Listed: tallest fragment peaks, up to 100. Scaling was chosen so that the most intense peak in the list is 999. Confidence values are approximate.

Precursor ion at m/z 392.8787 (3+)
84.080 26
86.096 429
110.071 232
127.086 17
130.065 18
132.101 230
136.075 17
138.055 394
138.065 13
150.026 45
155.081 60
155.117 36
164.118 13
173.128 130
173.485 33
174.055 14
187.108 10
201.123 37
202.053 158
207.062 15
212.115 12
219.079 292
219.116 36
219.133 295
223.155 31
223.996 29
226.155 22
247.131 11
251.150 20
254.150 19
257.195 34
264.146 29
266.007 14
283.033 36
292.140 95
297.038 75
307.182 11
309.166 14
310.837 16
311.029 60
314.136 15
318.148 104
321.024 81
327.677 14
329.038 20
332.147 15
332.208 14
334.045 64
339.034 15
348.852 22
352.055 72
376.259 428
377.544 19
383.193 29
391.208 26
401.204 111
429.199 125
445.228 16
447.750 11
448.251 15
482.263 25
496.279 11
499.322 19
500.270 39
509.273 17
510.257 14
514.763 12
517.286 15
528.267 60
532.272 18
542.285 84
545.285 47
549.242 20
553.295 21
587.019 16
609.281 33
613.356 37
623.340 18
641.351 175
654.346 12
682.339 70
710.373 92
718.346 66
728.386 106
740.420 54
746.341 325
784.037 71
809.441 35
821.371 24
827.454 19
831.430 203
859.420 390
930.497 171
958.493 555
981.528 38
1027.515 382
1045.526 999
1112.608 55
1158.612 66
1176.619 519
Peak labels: {"y1": 132.101, "y2": 219.133, "y10^2": 553.295, "b2": 219.079, "b3": 318.148, "b6": 609.281, "b7": 746.341, "b8": 859.420, "b9": 958.493, "b10": 1045.526, "y2-H2O": 201.123, "b2-CH4SO": 155.081, "b3-CH4SO": 254.150, "b6-CH4SO": 545.285, "b7-CH4SO": 682.339, "b10-CH4SO": 981.528, "b10-H2O": 1027.515, "a7": 718.346, "a8": 831.430, "a9": 930.497, "precursor": 1176.619, "int. VS": 187.108, "int. HI-CO": 223.155, "int. HI": 251.150, "int. PGH": 292.140, "int. GHH": 332.147, "int. VPGH": 391.208, "int. PGHH": 429.199, "int. GHHI": 445.228, "int. PGHHI": 542.285, "int. PGHHIV": 641.351, "immonium L/I": 86.096, "immonium H": 110.071}
Proposed sequence: AM[+15.9949]VPGHHIVSI 0.99
Calculated mass: 1175.6121 Da
Explained intensity: 66%
Bond coverage: 8 of 10
Protein match: N-alpha-acetyltransferase 38, NatC auxiliary subunit (NAA38, Q9BRA0)
Taxon: Homo sapiens
Observed mass: 1175.614 Da

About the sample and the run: This one is from Homo sapiens. Experimental condition: run type: fraction series; strain: SK-N-MC expressing HLA-A*02:01; material: cells; health: Ewing sarcoma; treatment: untreated; extract: HLA class I peptides (bb7.2 immunoprecipitation); fraction: 10. The peptides were measured without protease digestion. Instrument: Orbitrap Fusion.